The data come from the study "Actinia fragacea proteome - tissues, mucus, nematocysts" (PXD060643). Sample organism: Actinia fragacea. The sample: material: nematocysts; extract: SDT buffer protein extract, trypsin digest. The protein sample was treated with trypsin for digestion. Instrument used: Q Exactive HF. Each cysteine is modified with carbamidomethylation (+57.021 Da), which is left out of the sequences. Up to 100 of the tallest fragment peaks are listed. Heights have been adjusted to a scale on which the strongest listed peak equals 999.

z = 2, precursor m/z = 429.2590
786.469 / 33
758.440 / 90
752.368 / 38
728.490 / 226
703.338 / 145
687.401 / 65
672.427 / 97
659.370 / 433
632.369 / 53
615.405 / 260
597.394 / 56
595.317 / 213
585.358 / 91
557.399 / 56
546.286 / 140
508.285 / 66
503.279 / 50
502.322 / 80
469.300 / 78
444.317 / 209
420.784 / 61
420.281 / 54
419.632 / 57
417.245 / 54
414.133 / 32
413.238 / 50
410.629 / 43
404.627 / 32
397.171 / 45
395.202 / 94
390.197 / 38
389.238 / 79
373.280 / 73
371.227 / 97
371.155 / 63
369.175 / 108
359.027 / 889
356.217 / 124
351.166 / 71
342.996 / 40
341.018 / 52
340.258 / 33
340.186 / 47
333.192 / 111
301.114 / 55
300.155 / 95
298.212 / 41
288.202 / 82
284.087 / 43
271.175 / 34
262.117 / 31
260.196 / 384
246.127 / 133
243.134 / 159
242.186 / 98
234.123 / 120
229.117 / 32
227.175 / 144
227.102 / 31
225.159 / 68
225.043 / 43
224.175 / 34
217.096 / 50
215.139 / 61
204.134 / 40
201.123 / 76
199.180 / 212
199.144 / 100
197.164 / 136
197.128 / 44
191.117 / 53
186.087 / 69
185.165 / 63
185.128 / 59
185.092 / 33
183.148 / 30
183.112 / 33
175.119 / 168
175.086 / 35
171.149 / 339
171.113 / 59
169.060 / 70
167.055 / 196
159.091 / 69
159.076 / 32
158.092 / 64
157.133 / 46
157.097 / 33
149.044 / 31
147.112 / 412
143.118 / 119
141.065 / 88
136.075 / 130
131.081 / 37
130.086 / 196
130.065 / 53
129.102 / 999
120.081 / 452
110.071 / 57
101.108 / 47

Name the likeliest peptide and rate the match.
ANDIALIK
Reliability: 99%
Alternatives: none

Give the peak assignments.
101.11  imm. K
129.10  y1-H2O
130.09  y1-NH3
147.11  y1
158.09  a2
169.06  b2-NH3
186.09  b2
242.19  y2-H2O
260.20  y2
284.09  b3-NH3
301.11  b3
373.28  y3
397.17  b4-NH3
444.32  y4
557.40  y5
672.43  y6
786.47  y7